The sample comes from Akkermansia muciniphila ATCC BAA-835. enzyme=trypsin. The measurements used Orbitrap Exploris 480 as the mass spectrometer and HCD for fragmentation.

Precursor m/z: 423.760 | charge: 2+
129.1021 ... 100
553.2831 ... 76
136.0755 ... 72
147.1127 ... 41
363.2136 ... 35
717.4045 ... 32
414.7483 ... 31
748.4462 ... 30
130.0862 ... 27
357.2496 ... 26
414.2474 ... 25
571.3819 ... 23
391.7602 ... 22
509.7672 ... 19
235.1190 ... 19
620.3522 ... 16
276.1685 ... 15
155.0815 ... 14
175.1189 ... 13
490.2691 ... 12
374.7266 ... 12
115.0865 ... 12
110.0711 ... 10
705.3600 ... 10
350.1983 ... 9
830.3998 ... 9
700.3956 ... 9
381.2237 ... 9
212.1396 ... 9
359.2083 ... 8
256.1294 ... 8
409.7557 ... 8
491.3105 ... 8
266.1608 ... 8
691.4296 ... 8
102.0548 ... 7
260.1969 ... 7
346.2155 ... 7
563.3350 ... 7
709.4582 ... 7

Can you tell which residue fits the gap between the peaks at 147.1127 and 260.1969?
For a gap of 113.0842, the match is leucine or isoleucine (L/I), with residue mass 113.0841.

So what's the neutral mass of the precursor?
Applying (m/z − 1.00728) × 2 yields 845.505 Da.

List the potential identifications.
M[+15.9949]KTLPLK, probability 99%

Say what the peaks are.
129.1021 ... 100 y1-H2O
553.2831 ... 76 ?
136.0755 ... 72 ?
147.1127 ... 41 y1
363.2136 ... 35 ?
717.4045 ... 32 ?
414.7483 ... 31 ?
748.4462 ... 30 ?
130.0862 ... 27 y1-NH3
357.2496 ... 26 y3
414.2474 ... 25 ?
571.3819 ... 23 y5
391.7602 ... 22 prec-CH4SO(2+)
509.7672 ... 19 ?
235.1190 ... 19 ?
620.3522 ... 16 ?
276.1685 ... 15 ?
155.0815 ... 14 ?
175.1189 ... 13 ?
490.2691 ... 12 b4
374.7266 ... 12 ?
115.0865 ... 12 ?
110.0711 ... 10 ?
705.3600 ... 10 ?
350.1983 ... 9 ?
830.3998 ... 9 ?
700.3956 ... 9 ?
381.2237 ... 9 ?
212.1396 ... 9 b2-CH4SO
359.2083 ... 8 ?
256.1294 ... 8 ?
409.7557 ... 8 ?
491.3105 ... 8 ?
266.1608 ... 8 ?
691.4296 ... 8 ?
102.0548 ... 7 ?
260.1969 ... 7 y2
346.2155 ... 7 ?
563.3350 ... 7 ?
709.4582 ... 7 ?

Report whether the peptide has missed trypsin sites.
Count: 1. Location: after K2.

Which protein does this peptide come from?
Glycosyl hydrolase (Amuc_1120, B2UR61), residues 779 to 785.

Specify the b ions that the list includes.
b4.